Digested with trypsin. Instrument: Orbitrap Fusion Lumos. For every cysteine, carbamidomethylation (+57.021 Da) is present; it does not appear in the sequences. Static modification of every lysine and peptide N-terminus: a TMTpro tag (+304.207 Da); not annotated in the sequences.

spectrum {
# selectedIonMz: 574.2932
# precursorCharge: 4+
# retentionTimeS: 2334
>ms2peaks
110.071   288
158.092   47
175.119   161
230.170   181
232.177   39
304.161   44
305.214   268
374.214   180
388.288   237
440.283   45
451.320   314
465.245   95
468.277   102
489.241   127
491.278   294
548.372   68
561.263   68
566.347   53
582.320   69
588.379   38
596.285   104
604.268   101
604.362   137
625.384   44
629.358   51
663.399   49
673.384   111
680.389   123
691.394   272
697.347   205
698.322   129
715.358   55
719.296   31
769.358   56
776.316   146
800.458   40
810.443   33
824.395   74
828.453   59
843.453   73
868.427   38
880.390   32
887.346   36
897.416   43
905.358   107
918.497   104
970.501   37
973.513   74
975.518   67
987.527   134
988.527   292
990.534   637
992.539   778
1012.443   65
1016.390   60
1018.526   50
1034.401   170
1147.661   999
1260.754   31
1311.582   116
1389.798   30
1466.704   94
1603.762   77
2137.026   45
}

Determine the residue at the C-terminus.
Arginine, symbol R.

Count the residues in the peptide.
Its length is 15 residues.

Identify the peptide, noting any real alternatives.
ADLSHKEEGDDDQAR
Probability correct: 0.99
Could also be: none in contention

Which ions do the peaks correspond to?
175.119: y1 +R
374.214: y3 +QA
489.241: y4 +D
604.268: y5 +D
719.296: y6 +D
776.316: y7 +G
905.358: y8 +E
1034.401: y9 +E
1466.704: y10 +K
1603.762: y11 +H
491.278: b2 +AD
604.362: b3 +L
691.394: b4 +S
828.453: b5 +H
1260.754: b6 +K
1389.798: b7 +E
158.092: y1-NH3
887.346: y8-H2O
1016.390: y9-H2O
673.384: b4-H2O
810.443: b5-H2O
663.399: a4
800.458: a5
110.071: H immonium
305.214: intact tag

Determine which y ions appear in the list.
y1, y3, y4, y5, y6, y7, y8, y9, y10 and y11.

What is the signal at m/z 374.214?
It is y3 at m/z 374.214: the last 3 residues (QAR), charge 1+.

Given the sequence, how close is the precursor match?
By calculation the m/z is 574.2931, which means an error of +0.2 ppm.

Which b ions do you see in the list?
b2, b3, b4, b5, b6 and b7.